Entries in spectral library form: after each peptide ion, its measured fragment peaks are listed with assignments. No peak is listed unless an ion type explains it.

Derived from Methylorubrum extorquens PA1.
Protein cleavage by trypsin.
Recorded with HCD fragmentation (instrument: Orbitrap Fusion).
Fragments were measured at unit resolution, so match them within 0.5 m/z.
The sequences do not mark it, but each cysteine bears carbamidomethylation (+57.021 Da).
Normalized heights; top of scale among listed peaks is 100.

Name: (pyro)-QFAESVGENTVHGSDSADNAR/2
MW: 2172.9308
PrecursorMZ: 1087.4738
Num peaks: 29
330.16 23 b3
343.19 10 y3-NH3
360.32 58 y3
459.23 39 b4
528.25 16 b5-H2O
546.46 10 y5 or b5
627.41 22 b6-H2O
633.41 38 y6
645.35 8 b6
661.39 8 b13-H2O++
672.38 8 y13++
736.83 11 y14++
756.59 13 y15-H2O++
765.53 32 y15++
835.54 18 y8
858.69 41 y17++
892.45 79 y9
893.46 27 y9 isotope
1029.63 100 y10
1030.55 41 y10 isotope
1046.54 15 b10
1078.50 36 precursor-H2O++
1128.61 18 y11
1229.65 14 y12
1282.79 19 b12
1529.77 31 y15
1530.77 14 y15 isotope
1541.79 14 b15
1542.88 14 b15 isotope
P(correct): 99%

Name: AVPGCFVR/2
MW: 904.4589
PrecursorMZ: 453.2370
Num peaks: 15
120.15 2 imm. F
143.07 26 a2
171.08 6 b2
175.13 6 y1
274.26 2 y2
291.23 2 y4++
368.36 100 y6++
421.42 6 y3
422.38 1 y3 isotope
581.42 13 y4
582.42 3 y4 isotope
638.41 36 y5
639.45 11 y5 isotope
735.48 24 y6
736.48 10 y6 isotope
P(correct): 99%

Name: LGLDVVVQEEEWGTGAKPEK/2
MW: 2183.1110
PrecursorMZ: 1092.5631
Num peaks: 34
129.23 11 y1-H2O
171.20 14 b2
355.42 14 y3-H2O
373.27 100 y3
399.33 35 b4
470.31 25 a5
480.45 18 b5-H2O
484.38 35 y4-NH3
498.40 57 b5
501.35 22 y4
579.54 17 b6-H2O
597.48 34 b6
629.61 22 y6
696.44 25 b7
730.54 12 y7
787.62 28 y8
794.73 12 y14++
824.79 14 b8
844.24 21 y15++
893.73 30 y16++
951.16 26 y17++
973.75 32 y9
1007.73 14 y18++
1019.78 12 b19++
1083.60 83 precursor-H2O++
1102.57 19 y10
1211.72 16 b11
1231.80 26 y11
1360.81 43 y12
1488.88 43 y13
1489.69 14 y13 isotope
1587.92 39 y14
1588.87 14 y14 isotope
1686.99 14 y15
P(correct): 99%

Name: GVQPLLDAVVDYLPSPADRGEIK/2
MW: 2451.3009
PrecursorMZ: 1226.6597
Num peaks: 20
129.16 11 a2 or y1-H2O
285.13 17 b3
602.48 16 y5
608.39 23 b6
723.61 14 b7
794.53 15 b8
795.62 9 b8 isotope
865.50 19 a9 or y16++
885.67 10 y8
893.77 14 b9
992.61 22 b10
1069.75 75 y10
1070.71 32 y10 isotope
1084.98 100 y20++
1182.78 15 y11
1345.95 40 y12
1346.85 20 y12 isotope
1559.94 9 y14
1730.23 10 y16
1731.13 10 y16 isotope
P(correct): 99%